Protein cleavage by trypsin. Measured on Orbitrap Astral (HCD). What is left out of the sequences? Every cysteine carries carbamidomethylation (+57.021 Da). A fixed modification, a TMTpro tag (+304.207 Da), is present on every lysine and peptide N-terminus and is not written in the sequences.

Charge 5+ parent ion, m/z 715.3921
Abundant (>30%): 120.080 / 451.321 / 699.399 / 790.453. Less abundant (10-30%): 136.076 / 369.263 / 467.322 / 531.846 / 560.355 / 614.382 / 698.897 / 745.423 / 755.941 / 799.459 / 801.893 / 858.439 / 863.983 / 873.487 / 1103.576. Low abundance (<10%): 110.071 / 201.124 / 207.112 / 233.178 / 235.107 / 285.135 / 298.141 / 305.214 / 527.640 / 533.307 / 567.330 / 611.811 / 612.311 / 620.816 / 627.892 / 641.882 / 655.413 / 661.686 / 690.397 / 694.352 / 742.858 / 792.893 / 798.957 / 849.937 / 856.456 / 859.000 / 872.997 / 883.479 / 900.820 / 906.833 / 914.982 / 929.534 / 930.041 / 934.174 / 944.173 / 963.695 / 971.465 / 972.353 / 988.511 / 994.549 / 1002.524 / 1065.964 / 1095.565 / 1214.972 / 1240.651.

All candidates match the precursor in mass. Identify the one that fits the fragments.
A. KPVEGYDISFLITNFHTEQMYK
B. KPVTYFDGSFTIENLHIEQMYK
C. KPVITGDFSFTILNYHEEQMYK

Answer: A

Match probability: 99%
Identified fragments:
699.399: b7^2+
120.080: imm. F
451.321: y1
790.453: b9-18^2+
531.846: b4^2+
560.355: b5^2+
136.076: imm. Y
863.983: b10-18^2+
467.322: b3^2+
799.459: b9^2+
801.893: y10^2+
614.382: y2
873.487: y4
369.263: b1^2+
755.941: b8^2+
858.439: y11^2+
745.423: y3
1103.576: y6
285.135: int(FH)
110.071: imm. H
620.816: y7^2+
988.511: y13^2+
792.893: y10-18^2+
612.311: y7-17^2+
914.982: y12^2+
872.997: b10^2+
930.041: b11^2+ 13C
1002.524: y5
641.882: b6^2+
856.456: y4-17
849.937: y11-17^2+
900.820: b18^3+
305.214: intact tag
201.124: int(IS)
929.534: b11^2+
235.107: int(SF)
690.397: b7-18^2+
611.811: y7-18^2+
742.858: y9-17^2+
207.112: int(SF-28)
694.352: y8^2+